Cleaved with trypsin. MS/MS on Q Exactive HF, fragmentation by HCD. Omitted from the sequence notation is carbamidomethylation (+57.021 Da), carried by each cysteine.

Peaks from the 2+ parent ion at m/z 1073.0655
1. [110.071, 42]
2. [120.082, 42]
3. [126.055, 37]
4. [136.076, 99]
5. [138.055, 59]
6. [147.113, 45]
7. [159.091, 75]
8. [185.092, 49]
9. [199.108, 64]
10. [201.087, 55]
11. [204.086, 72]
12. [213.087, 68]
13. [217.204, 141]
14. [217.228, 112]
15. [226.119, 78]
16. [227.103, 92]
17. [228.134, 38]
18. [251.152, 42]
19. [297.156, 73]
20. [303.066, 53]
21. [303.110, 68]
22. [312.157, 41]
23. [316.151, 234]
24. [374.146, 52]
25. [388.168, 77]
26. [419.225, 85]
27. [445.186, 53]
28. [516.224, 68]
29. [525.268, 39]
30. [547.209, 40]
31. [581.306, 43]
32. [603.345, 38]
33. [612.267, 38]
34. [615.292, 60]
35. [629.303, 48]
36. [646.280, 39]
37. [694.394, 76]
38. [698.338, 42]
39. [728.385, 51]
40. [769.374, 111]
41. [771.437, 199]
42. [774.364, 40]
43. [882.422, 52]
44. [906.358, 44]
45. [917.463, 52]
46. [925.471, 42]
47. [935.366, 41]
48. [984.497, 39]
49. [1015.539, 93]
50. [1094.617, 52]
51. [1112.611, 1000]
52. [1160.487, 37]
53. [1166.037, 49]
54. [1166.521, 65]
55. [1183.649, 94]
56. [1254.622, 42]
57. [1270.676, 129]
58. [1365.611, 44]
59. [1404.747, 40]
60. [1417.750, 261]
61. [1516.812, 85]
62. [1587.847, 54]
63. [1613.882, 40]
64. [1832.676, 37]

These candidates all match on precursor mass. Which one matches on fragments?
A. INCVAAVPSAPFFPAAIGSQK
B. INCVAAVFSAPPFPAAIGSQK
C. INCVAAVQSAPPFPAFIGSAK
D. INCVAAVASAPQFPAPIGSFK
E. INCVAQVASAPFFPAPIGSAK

Best fit: B
b and y ions matched: 11 for A, 15 for B, 8 for C, 8 for D and 4 for E.

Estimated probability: 99%
Peak labels:
120.082,imm F
147.113,y(1)
228.134,b(2)
388.168,b(3)
419.225,y(4)
445.186,int NCVA
581.306,int PPFPAA
603.345,y(6)
629.303,b(6)
728.385,b(7)
771.437,y(8)
1015.539,y(10)
1094.617,y(11)-H2O
1112.611,y(11)
1183.649,y(12)
1270.676,y(13)
1417.750,y(14)
1516.812,y(15)
1587.847,y(16)